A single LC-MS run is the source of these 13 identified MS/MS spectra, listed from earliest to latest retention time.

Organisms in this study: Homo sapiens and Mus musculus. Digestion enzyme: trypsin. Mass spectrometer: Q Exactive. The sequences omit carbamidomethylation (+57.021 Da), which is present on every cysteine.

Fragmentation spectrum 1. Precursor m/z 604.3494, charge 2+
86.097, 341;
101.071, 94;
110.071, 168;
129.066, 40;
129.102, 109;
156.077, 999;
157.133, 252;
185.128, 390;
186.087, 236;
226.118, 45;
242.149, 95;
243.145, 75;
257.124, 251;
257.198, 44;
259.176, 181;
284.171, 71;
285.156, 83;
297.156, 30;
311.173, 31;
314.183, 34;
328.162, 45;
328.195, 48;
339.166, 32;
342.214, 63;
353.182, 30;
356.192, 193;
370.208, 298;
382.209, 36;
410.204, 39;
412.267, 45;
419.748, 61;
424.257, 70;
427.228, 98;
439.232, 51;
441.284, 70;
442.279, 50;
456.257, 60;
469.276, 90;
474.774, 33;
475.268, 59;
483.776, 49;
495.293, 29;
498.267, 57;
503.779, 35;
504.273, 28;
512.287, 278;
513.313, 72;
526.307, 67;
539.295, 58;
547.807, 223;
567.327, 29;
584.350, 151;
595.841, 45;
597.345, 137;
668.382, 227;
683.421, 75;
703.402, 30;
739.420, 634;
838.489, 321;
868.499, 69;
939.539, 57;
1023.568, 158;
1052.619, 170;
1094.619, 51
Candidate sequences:
  IAGQVAAANKKH (high)
Mods: none
Calculated monoisotopic mass: 1206.6833 Da
Matched intensity: 81%
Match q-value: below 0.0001
Order not fixed by the main ion series: none
Annotation: {"86.097": "Imm-L/I", "101.071": "Imm-Q", "110.071": "Imm-H", "129.066": "int(AG)", "156.077": "y1", "157.133": "a2", "185.128": "b2", "186.087": "int(GQ)", "242.149": "b3", "243.145": "int(NK)", "257.124": "int(AGQ)", "257.198": "int(KK)", "284.171": "y2", "285.156": "int(GQV)", "314.183": "int(ANK)", "328.162": "int(AAAN)", "342.214": "a4", "353.182": "b4-NH3", "356.192": "int(AGQV)", "370.208": "b4", "412.267": "y3", "419.748": "y8 2+", "441.284": "a5", "442.279": "int(ANKK)", "469.276": "b5", "475.268": "y9-NH3 2+", "483.776": "y9 2+", "503.779": "y10-NH3 2+", "512.287": "y10 2+", "526.307": "y4", "539.295": "y11-NH3 2+", "547.807": "y11 2+", "595.841": "prec-NH3 2+", "597.345": "y5", "668.382": "y6", "739.420": "y7", "838.489": "y8", "1023.568": "y10", "1052.619": "b11"}

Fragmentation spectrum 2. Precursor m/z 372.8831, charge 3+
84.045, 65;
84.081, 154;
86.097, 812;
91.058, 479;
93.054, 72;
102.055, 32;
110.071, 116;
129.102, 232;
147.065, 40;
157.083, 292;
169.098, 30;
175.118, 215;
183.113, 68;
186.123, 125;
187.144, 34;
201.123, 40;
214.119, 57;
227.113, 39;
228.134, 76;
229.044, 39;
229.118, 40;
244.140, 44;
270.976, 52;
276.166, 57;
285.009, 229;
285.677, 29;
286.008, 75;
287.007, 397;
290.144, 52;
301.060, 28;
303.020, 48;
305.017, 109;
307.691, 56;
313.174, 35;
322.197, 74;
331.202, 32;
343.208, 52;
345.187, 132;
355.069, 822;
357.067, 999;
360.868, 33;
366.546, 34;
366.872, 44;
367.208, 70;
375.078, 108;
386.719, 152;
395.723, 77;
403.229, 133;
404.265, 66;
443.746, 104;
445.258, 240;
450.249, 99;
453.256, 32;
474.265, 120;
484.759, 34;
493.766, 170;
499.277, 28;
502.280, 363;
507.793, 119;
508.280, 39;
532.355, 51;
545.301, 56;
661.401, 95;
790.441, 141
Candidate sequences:
  LNVEEKKTR (high)
Mods: none
Calculated monoisotopic mass: 1115.6299 Da
Matched intensity: 33%
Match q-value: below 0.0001
Order not fixed by the main ion series: none
Annotation: {"84.045": "Imm-E-H2O", "84.081": "Imm-K-NH3", "86.097": "Imm-L/I", "102.055": "Imm-E", "175.118": "y1", "228.134": "b2", "276.166": "y2", "322.197": "y5-H2O 2+", "331.202": "y5 2+", "367.208": "prec-NH3 3+", "386.719": "y6-H2O 2+", "395.723": "y6 2+", "404.265": "y3", "445.258": "y7 2+", "493.766": "y8-NH3 2+", "502.280": "y8 2+", "532.355": "y4", "661.401": "y5", "790.441": "y6"}

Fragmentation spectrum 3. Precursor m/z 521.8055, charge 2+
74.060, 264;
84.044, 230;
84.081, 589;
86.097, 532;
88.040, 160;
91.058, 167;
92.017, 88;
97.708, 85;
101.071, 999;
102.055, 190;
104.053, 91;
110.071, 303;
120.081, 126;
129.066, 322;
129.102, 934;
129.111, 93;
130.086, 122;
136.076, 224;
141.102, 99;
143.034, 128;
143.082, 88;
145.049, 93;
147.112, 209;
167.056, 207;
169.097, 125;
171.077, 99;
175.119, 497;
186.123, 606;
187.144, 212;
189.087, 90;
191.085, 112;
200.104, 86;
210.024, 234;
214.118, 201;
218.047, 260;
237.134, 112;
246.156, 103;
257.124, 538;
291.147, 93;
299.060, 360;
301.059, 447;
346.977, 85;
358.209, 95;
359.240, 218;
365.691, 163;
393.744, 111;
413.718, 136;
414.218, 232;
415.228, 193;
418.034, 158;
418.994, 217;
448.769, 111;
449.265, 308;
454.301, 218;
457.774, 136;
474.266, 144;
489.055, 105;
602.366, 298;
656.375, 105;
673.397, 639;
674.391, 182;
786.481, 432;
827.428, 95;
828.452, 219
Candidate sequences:
  GAQLAKDIAR (high)
Mods: none
Calculated monoisotopic mass: 1041.5931 Da
Matched intensity: 43%
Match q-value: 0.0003
Order not fixed by the main ion series: G1-A2
Annotation: {"84.044": "Imm-Q-NH3", "84.081": "Imm-K-NH3", "86.097": "Imm-L/I", "88.040": "Imm-D", "101.071": "a2", "129.066": "b2", "175.119": "y1", "246.156": "y2", "257.124": "b3", "359.240": "y3", "393.744": "y7 2+", "448.769": "y8-H2O 2+", "449.265": "y8-NH3 2+", "457.774": "y8 2+", "474.266": "y4", "602.366": "y5", "656.375": "y6-NH3", "673.397": "y6", "786.481": "y7"}

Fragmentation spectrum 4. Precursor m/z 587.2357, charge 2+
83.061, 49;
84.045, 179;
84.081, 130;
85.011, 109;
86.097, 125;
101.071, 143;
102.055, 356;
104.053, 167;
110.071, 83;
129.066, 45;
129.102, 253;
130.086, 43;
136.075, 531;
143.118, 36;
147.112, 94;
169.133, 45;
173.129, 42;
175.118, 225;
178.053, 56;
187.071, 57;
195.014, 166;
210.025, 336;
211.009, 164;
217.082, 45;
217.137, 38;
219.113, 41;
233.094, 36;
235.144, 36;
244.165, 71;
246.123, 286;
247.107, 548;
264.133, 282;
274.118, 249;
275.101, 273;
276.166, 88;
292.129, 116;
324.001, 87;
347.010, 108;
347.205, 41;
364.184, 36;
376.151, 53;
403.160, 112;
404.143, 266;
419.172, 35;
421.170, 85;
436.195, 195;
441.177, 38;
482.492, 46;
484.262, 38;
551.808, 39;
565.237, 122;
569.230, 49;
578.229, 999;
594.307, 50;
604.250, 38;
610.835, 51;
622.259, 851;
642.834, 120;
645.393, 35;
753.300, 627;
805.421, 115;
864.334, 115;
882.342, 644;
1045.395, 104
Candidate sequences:
  QYEMGECTR (high)
Mods: only the fixed ones
Calculated monoisotopic mass: 1172.4590 Da
Matched intensity: 64%
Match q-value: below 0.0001
Order not fixed by the main ion series: none
Annotation: {"84.045": "Imm-E-H2O", "101.071": "a1", "102.055": "Imm-E", "104.053": "Imm-M", "136.075": "Imm-Y", "175.118": "y1", "187.071": "int(GE)", "264.133": "a2", "274.118": "b2-H2O", "275.101": "b2-NH3", "276.166": "y2", "292.129": "b2", "403.160": "b3-H2O", "404.143": "b3-NH3", "419.172": "y3-NH3", "421.170": "b3", "436.195": "y3", "565.237": "y4", "578.229": "prec-H2O 2+", "604.250": "y5-H2O", "622.259": "y5", "753.300": "y6", "864.334": "y7-H2O", "882.342": "y7", "1045.395": "y8"}

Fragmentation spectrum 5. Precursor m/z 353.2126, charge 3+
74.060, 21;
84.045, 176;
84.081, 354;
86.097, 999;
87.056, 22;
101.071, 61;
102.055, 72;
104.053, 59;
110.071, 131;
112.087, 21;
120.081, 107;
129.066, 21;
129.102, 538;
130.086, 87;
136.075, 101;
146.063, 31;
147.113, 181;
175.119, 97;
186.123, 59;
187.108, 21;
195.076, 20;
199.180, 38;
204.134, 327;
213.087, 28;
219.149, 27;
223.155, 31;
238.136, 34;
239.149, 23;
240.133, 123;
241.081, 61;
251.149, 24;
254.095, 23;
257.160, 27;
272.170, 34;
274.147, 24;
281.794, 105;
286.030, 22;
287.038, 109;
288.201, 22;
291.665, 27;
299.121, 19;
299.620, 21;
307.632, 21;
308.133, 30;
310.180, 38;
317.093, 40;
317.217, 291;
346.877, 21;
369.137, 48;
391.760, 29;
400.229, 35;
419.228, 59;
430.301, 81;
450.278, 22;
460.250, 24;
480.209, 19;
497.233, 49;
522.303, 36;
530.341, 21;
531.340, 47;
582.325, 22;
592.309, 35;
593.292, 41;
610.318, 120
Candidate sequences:
  EEQKIILGK (high)
Mods: none
Calculated monoisotopic mass: 1056.6179 Da
Matched intensity: 66%
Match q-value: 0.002
Order not fixed by the main ion series: E1-I5
Annotation: {"74.060": "y1 2+", "84.045": "Imm-E-H2O", "84.081": "Imm-K-NH3", "86.097": "Imm-L/I", "101.071": "Imm-Q", "102.055": "a1", "129.102": "y1-H2O", "130.086": "y1-NH3", "147.113": "y1", "186.123": "y2-H2O", "187.108": "y2-NH3", "204.134": "y2", "241.081": "b2-H2O", "257.160": "int(QK)", "317.217": "y3", "369.137": "b3-H2O", "391.760": "y7-NH3 2+", "430.301": "y4", "497.233": "b4-H2O", "610.318": "b5-H2O"}

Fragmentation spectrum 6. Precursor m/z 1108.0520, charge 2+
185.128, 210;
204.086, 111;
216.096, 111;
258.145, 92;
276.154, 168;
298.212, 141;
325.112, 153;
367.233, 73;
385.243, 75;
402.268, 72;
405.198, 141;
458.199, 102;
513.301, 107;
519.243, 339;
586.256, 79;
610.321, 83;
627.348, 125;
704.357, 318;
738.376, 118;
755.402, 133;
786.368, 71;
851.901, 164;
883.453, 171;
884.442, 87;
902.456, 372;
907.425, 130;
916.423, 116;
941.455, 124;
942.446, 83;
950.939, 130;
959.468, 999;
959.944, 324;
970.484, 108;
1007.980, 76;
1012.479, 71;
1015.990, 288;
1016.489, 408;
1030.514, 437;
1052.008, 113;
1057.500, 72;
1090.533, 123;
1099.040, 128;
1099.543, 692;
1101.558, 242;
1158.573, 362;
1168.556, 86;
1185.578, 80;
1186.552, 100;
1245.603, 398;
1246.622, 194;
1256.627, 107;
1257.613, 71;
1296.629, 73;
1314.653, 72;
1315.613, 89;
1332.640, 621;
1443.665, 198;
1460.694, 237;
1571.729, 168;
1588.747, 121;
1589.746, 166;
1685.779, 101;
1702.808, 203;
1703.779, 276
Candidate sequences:
  LALSQNQQSSGAAGPTGKNEEK (high)
Mods: none
Calculated monoisotopic mass: 2214.0877 Da
Matched intensity: 83%
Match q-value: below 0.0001
Order not fixed by the main ion series: L1-A2, P15-T16, G17-K18, E21-K22
Annotation: {"185.128": "b2", "216.096": "int(SQ)", "258.145": "y2-H2O", "276.154": "y2", "298.212": "b3", "367.233": "b4-H2O", "385.243": "b4", "405.198": "y3", "458.199": "int(SQNQ)", "513.301": "b5", "519.243": "y4", "610.321": "b6-NH3", "627.348": "b6", "704.357": "y6", "738.376": "b7-NH3", "755.402": "b7", "786.368": "y16-NH3 2+", "851.901": "y17 2+", "883.453": "b8", "884.442": "y8-H2O", "902.456": "y8", "907.425": "y18-NH3 2+", "941.455": "y9-H2O", "942.446": "y9-NH3", "950.939": "y19-NH3 2+", "959.468": "y9", "970.484": "b9", "1015.990": "y20 2+", "1016.489": "y20 2+ iso1", "1030.514": "y10", "1099.040": "prec-H2O 2+", "1099.543": "prec-NH3 2+", "1101.558": "y11", "1158.573": "y12", "1168.556": "b12-NH3", "1185.578": "b12", "1245.603": "y13", "1256.627": "b13", "1296.629": "b14-NH3", "1315.613": "y14-NH3", "1332.640": "y14", "1443.665": "y15-NH3", "1460.694": "y15", "1571.729": "y16-NH3", "1588.747": "y16", "1589.746": "y16 iso1", "1685.779": "y17-NH3", "1702.808": "y17"}

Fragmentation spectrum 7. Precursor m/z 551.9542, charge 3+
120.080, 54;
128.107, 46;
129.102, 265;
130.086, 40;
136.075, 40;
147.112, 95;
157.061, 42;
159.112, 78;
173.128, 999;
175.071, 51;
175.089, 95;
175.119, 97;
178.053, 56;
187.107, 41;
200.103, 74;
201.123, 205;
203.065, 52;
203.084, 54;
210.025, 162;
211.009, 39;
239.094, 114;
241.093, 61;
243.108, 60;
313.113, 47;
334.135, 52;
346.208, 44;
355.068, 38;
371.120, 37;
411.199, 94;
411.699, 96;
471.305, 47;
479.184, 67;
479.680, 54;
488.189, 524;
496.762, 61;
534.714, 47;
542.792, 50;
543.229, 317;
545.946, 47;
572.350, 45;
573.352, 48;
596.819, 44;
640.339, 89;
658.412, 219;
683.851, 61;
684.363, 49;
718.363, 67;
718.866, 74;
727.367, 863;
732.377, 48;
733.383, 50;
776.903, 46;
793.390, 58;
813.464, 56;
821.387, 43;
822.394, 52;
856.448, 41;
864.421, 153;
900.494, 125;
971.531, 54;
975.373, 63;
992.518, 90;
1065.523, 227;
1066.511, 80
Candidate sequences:
  TVSSSSLKAEKETMR (high)
Mods: none
Calculated monoisotopic mass: 1652.8403 Da
Matched intensity: 44%
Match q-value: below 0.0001
Order not fixed by the main ion series: S6-L7, E10-M14
Annotation: {"157.061": "int(SS-H2O)", "159.112": "int(VS-CO)", "173.128": "a2", "175.071": "int(SS)", "175.119": "y1", "187.107": "int(VS)", "201.123": "b2", "496.762": "y8 2+", "545.946": "prec-H2O 3+", "596.819": "y10 2+", "640.339": "y11 2+", "683.851": "y12 2+", "718.363": "y13-H2O 2+", "718.866": "y13-H2O 2+ iso1", "727.367": "y13 2+", "776.903": "y14 2+", "793.390": "y6", "864.421": "y7", "992.518": "y8"}

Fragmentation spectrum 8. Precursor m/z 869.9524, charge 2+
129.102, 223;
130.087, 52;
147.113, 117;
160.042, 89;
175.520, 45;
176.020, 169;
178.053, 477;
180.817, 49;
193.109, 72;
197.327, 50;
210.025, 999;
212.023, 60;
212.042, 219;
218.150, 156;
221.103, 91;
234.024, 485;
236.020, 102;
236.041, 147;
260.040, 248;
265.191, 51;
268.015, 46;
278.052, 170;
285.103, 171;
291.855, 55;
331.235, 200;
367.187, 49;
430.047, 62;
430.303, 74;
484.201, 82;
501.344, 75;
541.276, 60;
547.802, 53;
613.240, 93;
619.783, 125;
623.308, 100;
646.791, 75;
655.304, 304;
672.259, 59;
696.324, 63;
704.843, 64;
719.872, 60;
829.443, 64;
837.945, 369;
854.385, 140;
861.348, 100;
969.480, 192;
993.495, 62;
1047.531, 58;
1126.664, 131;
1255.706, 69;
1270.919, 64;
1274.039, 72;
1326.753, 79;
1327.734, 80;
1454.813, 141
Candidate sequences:
  HM[+15.9949]QAELQQQQAVLAK (high)
Mods: oxidation on M2
Calculated monoisotopic mass: 1737.8832 Da
Matched intensity: 33%
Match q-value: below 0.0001
Order not fixed by the main ion series: H1-M2, L6-Q7
Annotation: {"129.102": "y1-H2O", "130.087": "y1-NH3", "147.113": "y1", "218.150": "y2", "221.103": "b2-CH4SO", "285.103": "b2", "331.235": "y3", "430.303": "y4", "484.201": "b4", "501.344": "y5", "613.240": "b5", "619.783": "b10 2+", "646.791": "b11-NH3 2+", "655.304": "b11 2+", "696.324": "b12-NH3 2+", "704.843": "b12 2+", "854.385": "b7", "1126.664": "y10", "1255.706": "y11", "1326.753": "y12", "1454.813": "y13"}

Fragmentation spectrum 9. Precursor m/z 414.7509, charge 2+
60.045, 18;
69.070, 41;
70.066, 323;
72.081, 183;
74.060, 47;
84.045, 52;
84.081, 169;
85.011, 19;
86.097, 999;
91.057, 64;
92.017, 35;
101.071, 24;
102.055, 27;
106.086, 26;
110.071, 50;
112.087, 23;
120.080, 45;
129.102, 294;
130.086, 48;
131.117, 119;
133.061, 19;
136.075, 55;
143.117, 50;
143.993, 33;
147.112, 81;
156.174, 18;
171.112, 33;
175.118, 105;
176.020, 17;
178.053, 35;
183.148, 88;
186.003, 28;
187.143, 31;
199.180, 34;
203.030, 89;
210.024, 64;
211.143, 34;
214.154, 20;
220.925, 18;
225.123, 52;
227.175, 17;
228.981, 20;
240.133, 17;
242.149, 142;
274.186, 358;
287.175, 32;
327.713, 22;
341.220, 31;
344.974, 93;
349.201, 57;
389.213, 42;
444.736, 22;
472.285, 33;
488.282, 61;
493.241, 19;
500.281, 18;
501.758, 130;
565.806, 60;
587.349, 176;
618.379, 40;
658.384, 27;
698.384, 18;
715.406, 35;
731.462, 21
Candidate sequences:
  IQVVDVR (high)
Mods: none
Calculated monoisotopic mass: 827.4865 Da
Matched intensity: 48%
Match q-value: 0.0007
Order not fixed by the main ion series: none
Annotation: {"72.081": "Imm-V", "84.045": "Imm-Q-NH3", "86.097": "Imm-L/I", "101.071": "Imm-Q", "112.087": "Imm-R-NH3", "175.118": "y1", "214.154": "a2", "225.123": "b2-NH3", "242.149": "b2", "274.186": "y2", "341.220": "b3", "349.201": "y6-H2O 2+", "389.213": "y3", "488.282": "y4", "587.349": "y5", "698.384": "y6-NH3", "715.406": "y6"}

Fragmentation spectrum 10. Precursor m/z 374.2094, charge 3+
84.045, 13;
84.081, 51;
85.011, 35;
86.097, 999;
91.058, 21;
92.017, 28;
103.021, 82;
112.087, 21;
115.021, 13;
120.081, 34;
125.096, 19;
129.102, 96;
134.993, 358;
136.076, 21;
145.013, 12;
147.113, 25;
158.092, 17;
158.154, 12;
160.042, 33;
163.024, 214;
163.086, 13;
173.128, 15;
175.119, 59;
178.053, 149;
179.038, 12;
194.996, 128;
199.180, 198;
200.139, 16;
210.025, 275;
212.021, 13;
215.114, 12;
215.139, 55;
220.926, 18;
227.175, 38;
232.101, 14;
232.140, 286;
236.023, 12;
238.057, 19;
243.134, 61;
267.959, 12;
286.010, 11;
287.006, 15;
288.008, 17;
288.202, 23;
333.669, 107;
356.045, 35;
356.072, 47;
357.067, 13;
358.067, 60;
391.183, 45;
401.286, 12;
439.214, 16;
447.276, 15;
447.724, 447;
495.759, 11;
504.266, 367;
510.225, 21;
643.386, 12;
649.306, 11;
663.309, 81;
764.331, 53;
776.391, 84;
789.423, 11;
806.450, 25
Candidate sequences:
  ILIDRYDGR (high)
Mods: none
Calculated monoisotopic mass: 1119.6037 Da
Matched intensity: 54%
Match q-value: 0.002
Order not fixed by the main ion series: Y6-D7
Annotation: {"86.097": "Imm-L/I", "112.087": "Imm-R-NH3", "136.076": "Imm-Y", "158.092": "y1-NH3", "175.119": "y1", "199.180": "a2", "215.114": "y2-NH3", "227.175": "b2", "232.140": "y2", "333.669": "y5 2+", "391.183": "y6 2+", "439.214": "y7-NH3 2+", "447.724": "y7 2+", "504.266": "y8 2+", "510.225": "y4", "649.306": "y5-NH3", "764.331": "y6-NH3"}

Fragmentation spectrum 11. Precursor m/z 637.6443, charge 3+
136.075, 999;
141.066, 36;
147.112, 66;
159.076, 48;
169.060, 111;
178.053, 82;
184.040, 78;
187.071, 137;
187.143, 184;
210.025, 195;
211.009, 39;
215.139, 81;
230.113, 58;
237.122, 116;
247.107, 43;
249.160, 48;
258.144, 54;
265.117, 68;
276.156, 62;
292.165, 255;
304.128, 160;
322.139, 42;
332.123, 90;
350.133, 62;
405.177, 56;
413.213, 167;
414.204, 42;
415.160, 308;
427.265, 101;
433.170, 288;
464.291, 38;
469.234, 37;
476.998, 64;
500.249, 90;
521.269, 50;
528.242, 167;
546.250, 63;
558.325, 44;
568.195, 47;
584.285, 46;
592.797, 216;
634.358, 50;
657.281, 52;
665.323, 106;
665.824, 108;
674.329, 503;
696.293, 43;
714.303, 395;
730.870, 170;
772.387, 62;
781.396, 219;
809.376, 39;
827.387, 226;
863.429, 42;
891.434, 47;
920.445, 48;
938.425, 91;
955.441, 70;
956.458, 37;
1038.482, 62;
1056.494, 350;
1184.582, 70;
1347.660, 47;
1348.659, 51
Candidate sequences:
  EGYTIYKTQLGEDHEK (high)
Mods: none
Calculated monoisotopic mass: 1909.9058 Da
Matched intensity: 79%
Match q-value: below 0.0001
Order not fixed by the main ion series: none
Annotation: {"136.075": "Imm-Y", "147.112": "y1", "159.076": "a2", "169.060": "b2-H2O", "187.071": "b2", "187.143": "int(TI-CO)", "215.139": "int(TI)", "230.113": "int(TQ)", "237.122": "int(YT-CO)", "247.107": "int(YT-H2O)", "258.144": "y2-H2O", "265.117": "int(YT)", "276.156": "y2", "292.165": "int(YK)", "322.139": "a3", "332.123": "b3-H2O", "350.133": "b3", "413.213": "y3", "433.170": "b4-H2O", "521.269": "y13 3+", "528.242": "y4", "546.250": "b5-H2O", "584.285": "y10-NH3 2+", "592.797": "y10 2+", "657.281": "y5", "665.323": "y11-H2O 2+", "665.824": "y11-H2O 2+ iso1", "674.329": "y11 2+", "696.293": "y6-H2O", "714.303": "y6", "730.870": "y12 2+", "772.387": "y13-H2O 2+", "781.396": "y13 2+", "809.376": "y7-H2O", "827.387": "y7", "891.434": "y15 2+", "938.425": "y8-NH3", "955.441": "y8", "1038.482": "y9-H2O", "1056.494": "y9", "1184.582": "y10", "1347.660": "y11", "1348.659": "y11 iso1"}

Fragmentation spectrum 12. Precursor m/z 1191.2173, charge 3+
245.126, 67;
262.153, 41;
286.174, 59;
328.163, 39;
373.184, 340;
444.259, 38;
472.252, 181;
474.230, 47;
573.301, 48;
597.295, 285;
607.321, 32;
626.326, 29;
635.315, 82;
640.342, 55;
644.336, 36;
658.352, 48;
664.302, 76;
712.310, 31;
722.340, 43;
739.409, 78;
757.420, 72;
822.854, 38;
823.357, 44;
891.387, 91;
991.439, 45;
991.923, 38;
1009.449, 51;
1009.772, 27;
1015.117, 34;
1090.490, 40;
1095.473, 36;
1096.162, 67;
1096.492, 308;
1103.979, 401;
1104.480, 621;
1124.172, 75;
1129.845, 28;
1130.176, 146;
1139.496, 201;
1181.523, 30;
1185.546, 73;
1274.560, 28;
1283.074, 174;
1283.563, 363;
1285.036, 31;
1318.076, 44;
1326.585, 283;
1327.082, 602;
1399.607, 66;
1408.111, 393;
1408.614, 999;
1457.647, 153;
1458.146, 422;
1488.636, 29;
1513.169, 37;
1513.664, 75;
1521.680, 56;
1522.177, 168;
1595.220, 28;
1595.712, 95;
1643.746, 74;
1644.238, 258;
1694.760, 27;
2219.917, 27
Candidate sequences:
  IATPFQVYSWTAPQAEHAMDCVRAEDAYTSR (high)
Mods: only the fixed ones
Calculated monoisotopic mass: 3570.6296 Da
Matched intensity: 83%
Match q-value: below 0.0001
Order not fixed by the main ion series: I1-A2, W10-T11, P13-Q14, A15-E16, A18-D20, C21-D26, A27-T29, S30-R31
Annotation: {"245.126": "y2-NH3", "262.153": "y2", "286.174": "b3", "373.184": "int(PFQ)", "472.252": "int(PFQV)", "474.230": "int(TPFQ)", "597.295": "y5", "635.315": "int(PFQVY)", "640.342": "b6-H2O", "658.352": "b6", "664.302": "y11 2+", "739.409": "b7-H2O", "757.420": "b7", "822.854": "y14 2+", "823.357": "y7-H2O", "891.387": "y15 2+", "991.439": "y17 2+", "1095.473": "y19-NH3 2+", "1096.162": "y28 3+", "1103.979": "y19 2+", "1104.480": "y19 2+ iso1", "1129.845": "y29 3+", "1139.496": "y20 2+", "1181.523": "y21-NH3 2+", "1185.546": "prec-NH3 3+", "1274.560": "y22-NH3 2+", "1283.074": "y22 2+", "1318.076": "y23-NH3 2+", "1326.585": "y23 2+", "1327.082": "y23 2+ iso1", "1399.607": "y24-NH3 2+", "1408.111": "y24 2+", "1408.614": "y24 2+ iso1", "1457.647": "y25 2+", "1458.146": "y25 2+ iso1", "1513.169": "y26-NH3 2+", "1513.664": "y26-NH3 2+ iso1", "1521.680": "y26 2+", "1522.177": "y26 2+ iso1", "1595.220": "y27 2+", "1595.712": "y27 2+ iso1", "1643.746": "y28 2+", "1644.238": "y28 2+ iso1"}

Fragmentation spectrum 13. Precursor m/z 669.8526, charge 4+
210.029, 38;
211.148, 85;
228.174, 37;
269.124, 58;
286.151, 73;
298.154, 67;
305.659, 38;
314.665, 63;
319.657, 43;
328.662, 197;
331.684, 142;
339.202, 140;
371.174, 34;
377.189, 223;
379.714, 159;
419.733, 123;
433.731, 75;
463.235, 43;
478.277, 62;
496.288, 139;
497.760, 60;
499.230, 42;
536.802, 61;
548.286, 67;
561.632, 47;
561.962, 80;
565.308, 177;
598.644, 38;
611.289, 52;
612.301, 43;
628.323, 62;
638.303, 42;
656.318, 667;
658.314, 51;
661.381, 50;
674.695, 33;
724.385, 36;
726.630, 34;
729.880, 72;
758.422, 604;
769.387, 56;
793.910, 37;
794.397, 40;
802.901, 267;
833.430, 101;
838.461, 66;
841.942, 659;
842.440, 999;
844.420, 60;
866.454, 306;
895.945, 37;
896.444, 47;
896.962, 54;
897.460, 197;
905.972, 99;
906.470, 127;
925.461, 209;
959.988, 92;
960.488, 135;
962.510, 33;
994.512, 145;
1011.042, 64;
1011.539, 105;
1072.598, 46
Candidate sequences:
  ERPLCPLQPQNRDWKPLQCLK (high)
Mods: only the fixed ones
Calculated monoisotopic mass: 2675.3788 Da
Matched intensity: 81%
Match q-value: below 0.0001
Order not fixed by the main ion series: E1-R2, P3-L4, P9-D13, P16-L17, Q18-K21
Annotation: {"269.124": "b2-NH3", "286.151": "b2", "319.657": "b5-H2O 2+", "328.662": "b5 2+", "339.202": "int(PLQ)", "371.174": "int(PLC)", "377.189": "b6 2+", "379.714": "y6 2+", "433.731": "b7 2+", "478.277": "b4-H2O", "496.288": "b4", "497.760": "b8 2+", "499.230": "int(CPLQ)", "536.802": "y8 2+", "548.286": "y4", "561.632": "y13 3+", "561.962": "y13 3+ iso1", "611.289": "int(PQNRD)", "628.323": "a5", "638.303": "b5-H2O", "656.318": "b5", "758.422": "y6", "802.901": "b13 2+", "833.430": "y13-NH3 2+", "838.461": "a7", "841.942": "y13 2+", "842.440": "y13 2+ iso1", "866.454": "b7", "895.945": "b14 2+", "896.444": "b14 2+ iso1", "896.962": "y14-H2O 2+", "897.460": "y14-NH3 2+", "905.972": "y14 2+", "906.470": "y14 2+ iso1", "959.988": "b15 2+", "960.488": "b15 2+ iso1", "962.510": "y15 2+", "994.512": "b8", "1011.042": "y16 2+", "1011.539": "y16 2+ iso1", "1072.598": "y8"}